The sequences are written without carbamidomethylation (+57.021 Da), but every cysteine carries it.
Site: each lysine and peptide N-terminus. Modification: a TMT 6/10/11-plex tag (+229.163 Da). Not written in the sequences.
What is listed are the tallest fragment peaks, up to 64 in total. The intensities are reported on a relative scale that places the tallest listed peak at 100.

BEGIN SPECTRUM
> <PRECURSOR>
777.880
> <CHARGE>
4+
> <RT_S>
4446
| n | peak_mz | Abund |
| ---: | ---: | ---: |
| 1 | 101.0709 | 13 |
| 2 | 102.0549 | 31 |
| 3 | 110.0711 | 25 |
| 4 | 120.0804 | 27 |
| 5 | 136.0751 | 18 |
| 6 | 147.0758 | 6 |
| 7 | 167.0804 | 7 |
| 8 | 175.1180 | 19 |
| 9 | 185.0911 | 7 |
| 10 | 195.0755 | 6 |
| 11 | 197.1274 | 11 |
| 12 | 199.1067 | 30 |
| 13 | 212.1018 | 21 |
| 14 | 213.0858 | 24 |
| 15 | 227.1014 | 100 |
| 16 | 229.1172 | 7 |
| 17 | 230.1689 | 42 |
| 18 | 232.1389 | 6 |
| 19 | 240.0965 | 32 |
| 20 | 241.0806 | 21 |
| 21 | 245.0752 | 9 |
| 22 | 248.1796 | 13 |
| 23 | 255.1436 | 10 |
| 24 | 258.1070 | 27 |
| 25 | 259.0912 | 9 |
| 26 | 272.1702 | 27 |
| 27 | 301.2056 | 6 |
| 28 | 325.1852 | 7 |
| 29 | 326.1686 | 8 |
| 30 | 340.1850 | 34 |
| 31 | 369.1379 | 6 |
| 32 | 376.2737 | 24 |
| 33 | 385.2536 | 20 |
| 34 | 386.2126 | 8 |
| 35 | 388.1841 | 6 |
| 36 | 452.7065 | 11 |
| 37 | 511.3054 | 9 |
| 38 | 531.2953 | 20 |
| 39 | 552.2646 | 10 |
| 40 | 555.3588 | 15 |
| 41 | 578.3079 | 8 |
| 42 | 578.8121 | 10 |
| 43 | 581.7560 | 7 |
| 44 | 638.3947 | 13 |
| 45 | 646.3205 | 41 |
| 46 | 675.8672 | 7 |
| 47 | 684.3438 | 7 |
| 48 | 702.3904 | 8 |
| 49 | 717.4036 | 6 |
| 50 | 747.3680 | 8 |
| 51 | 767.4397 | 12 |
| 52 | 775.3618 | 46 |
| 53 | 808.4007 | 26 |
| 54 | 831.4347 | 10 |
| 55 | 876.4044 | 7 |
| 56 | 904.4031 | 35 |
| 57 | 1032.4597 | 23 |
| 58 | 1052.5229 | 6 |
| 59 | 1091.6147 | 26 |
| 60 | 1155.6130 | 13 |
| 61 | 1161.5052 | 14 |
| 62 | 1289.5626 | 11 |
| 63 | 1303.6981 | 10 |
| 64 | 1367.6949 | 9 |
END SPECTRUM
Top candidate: ATEDEEQEQIPELPDPNLEM(ox)GILPR (99%)
Formula: C130[13C]4H215N32[15N]O49S | Intensity explained: 52% | Bond coverage: 16 of 24 | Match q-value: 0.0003 | Protein: DNA polymerase alpha catalytic subunit (Pola1, P33609) | Location: 893-917 | Residues the ladder does not order: T2-E3, I10-L13, P14-D15, P16-L18, G21-I22
Annotation: 101.07 -> Imm-Q, 102.05 -> Imm-E, 175.12 -> y1, 230.17 -> intact tag, 255.14 -> y2-17, 272.17 -> y2, 301.21 -> b1, 325.19 -> int PNL, 326.17 -> int LPD, 340.19 -> int IPE, 385.25 -> y3, 531.30 -> b3, 552.26 -> int PELPD, 555.36 -> y5, 578.31 -> y10^2, 578.81 -> y10^2 M+1, 638.39 -> y6-64, 646.32 -> b4, 684.34 -> y12^2, 702.39 -> y6, 747.37 -> a5, 767.44 -> y7-64, 775.36 -> b5, 831.43 -> y7, 876.40 -> a6, 904.40 -> b6, 1032.46 -> b7, 1091.61 -> y10-64, 1155.61 -> y10, 1161.51 -> b8, 1289.56 -> b9, 1303.70 -> y12-64, 1367.69 -> y12

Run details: The material is from Mus musculus. Conditions of this sample: material: CD4+ T cell blasts; extract: streptavidin affinity purification; mixed: p110δ-AviTag vs control pull-down, unstimulated vs TCR-stimulated. The enzyme used for digestion was trypsin. Fragmentation: HCD; instrument: Q Exactive Plus.